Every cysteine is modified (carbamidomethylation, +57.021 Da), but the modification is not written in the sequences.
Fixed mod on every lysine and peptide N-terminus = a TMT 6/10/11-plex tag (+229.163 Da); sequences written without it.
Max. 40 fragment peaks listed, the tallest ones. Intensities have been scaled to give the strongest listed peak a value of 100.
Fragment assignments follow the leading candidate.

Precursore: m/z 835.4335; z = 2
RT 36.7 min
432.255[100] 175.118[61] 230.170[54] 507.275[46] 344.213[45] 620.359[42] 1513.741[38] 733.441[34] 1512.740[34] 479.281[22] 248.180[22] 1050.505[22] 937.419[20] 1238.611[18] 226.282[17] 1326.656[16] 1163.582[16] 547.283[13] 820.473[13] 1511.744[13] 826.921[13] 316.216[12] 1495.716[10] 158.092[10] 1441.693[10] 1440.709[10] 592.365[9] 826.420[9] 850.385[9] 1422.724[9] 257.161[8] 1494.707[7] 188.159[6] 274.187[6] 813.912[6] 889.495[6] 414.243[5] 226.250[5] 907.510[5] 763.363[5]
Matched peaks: 175.12 y1, 274.19 y2, 432.26 y4, 547.28 y5, 763.36 y7, 850.39 y8, 937.42 y9, 1050.51 y10, 1163.58 y11, 1326.66 y12, 344.21 b1, 507.28 b2, 620.36 b3, 733.44 b4, 820.47 b5, 907.51 b6, 1238.61 b9, 158.09 y1-NH3, 257.16 y2-NH3, 414.24 y4-H2O, 889.50 b6-H2O, 316.22 a1, 479.28 a2, 592.37 a3, 826.42 parent-H2O^2, 826.92 parent-NH3^2, 230.17 intact tag
Possible identities:
1. NYLLSSSEDGTVR (confidence 99%)
Modified residues: only the fixed ones | Monoisotopic mass: 1668.8522 Da | Precursor mass error: +0.2 ppm | Matched intensity: 77% | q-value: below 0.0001 | Source protein: Transcription initiation factor TFIID subunit 5 (TAF5, Q15542) | Protein positions: 556-568 | Taxon: Homo sapiens | Neutral mass: 1668.852 Da | Order not shown by the fragments: S7-E8, G10-T11

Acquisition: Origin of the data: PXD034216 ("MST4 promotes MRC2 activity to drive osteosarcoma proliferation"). Material from Homo sapiens was analysed. Recorded for this sample: strain: SaOS-2; material: osteosarcoma cells; tmt mix: MST4 overexpression and empty vector control, three replicates each. Proteins were cut into peptides with trypsin. How were the spectra acquired? On Orbitrap Fusion, using HCD.